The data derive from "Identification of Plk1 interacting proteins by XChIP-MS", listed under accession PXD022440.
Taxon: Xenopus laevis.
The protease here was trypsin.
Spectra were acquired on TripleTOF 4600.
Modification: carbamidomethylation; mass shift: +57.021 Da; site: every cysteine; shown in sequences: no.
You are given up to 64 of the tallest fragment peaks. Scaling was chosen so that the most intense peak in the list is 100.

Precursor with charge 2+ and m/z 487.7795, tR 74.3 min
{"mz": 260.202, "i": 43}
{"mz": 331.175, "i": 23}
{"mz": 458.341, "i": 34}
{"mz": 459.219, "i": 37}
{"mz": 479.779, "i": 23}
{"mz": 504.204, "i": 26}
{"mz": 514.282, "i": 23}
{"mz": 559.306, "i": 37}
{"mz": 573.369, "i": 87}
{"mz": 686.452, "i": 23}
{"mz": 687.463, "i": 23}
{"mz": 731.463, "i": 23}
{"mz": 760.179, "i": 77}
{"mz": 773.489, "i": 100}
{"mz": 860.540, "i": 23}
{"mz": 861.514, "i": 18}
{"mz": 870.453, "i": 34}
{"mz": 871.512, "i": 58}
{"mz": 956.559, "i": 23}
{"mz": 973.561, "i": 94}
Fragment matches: 458.341 is y4+, 573.369 is y5+, 686.452 is y6+, 773.489 is y7+
What it could be:
- NSSLDVVLK (prob. 0.99)
Chemical formula: C42H75N11O15; Bonds covered: 4 of 8; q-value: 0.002; Residues the ladder does not order: N1-S2, V6-K9